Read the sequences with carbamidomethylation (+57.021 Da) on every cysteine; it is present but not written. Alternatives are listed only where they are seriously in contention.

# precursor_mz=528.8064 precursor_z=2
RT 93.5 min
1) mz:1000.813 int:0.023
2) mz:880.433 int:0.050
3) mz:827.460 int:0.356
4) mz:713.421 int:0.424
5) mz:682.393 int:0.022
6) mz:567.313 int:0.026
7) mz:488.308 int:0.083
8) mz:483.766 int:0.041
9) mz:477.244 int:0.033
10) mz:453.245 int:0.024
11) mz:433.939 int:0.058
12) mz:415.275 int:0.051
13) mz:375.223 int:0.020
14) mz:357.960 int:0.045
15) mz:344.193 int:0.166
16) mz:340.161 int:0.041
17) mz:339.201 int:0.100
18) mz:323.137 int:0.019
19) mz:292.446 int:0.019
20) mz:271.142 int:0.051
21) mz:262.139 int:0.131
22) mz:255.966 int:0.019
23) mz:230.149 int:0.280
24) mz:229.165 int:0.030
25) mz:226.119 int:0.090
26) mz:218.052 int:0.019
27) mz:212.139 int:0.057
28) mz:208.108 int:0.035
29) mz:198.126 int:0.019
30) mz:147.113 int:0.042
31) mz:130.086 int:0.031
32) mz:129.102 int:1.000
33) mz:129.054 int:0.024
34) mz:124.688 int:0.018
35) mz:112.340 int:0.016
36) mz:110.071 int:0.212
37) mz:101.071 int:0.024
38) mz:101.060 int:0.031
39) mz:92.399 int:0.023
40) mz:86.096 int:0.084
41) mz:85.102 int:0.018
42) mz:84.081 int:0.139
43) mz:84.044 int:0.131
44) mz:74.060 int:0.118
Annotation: [(147.113, "y1"), (262.139, "y2"), (375.223, "y3"), (488.308, "y4"), (713.421, "y6"), (827.460, "y7"), (230.149, "b2"), (344.193, "b3"), (682.393, "b6"), (129.102, "y1-H2O"), (130.086, "y1-NH3"), (212.139, "b2-H2O"), (74.060, "a1"), (226.119, "int PQ"), (339.201, "int PQL"), (340.161, "int NPQ"), (453.245, "int NPQL"), (567.313, "int PQLID"), (84.044, "Imm-Q-NH3"), (84.081, "Imm-K-NH3"), (86.096, "Imm-L/I"), (101.071, "Imm-Q")]
Potential peptides: {"TKNPQLIDK": "99%"}
PTMs: none; Chemical formula: C46H81N13O15; Explained intensity: 80%; Bonds covered: 6 of 8; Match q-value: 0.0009; Residues the ladder does not order: T1-K2, P4-Q5

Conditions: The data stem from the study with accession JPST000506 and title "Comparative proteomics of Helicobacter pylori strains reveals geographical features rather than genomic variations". Experimental condition: organism: Helicobacter pylori. Digestion was done with trypsin.